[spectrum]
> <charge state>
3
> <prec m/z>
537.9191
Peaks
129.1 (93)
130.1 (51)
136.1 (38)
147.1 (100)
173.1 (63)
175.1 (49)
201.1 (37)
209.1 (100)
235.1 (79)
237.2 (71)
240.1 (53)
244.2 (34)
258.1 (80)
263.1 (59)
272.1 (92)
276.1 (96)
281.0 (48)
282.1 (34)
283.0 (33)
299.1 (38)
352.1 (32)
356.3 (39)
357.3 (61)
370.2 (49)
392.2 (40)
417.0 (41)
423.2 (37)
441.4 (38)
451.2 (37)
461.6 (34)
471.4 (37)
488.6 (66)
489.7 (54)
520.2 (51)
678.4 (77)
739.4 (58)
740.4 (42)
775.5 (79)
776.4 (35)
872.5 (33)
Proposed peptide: LSEQDS(+79.97)PPPSHPLK, probability 0.98
Elemental formula: C67H107N18O26P
Calculated mass: 1610.7342 Da
Precursor error: +0.8 ppm
Bonds covered: 7 of 13
From protein: Ubiquitin carboxyl-terminal hydrolase 20 (Usp20, Q8C6M1)
Protein positions: 107-120
Observed mass: 1610.735 Da
Residues the ladder does not order: L1-S2, E3-D5, P9-H11, P12-L13
Annotated peaks:
y1-18	129.1
y1	147.1
a2	173.1
b2	201.1
y3	357.3
b7-98^2	370.2
y12^3 or y9-98^2	471.4
y9^2	520.2
y6	678.4
b7-98	739.4
y7	775.5
y7 iso1	776.4
y8	872.5

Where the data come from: Organism: Mus musculus. The peptides were measured on Orbitrap Fusion Lumos. Fragment tolerance: 0.5 m/z.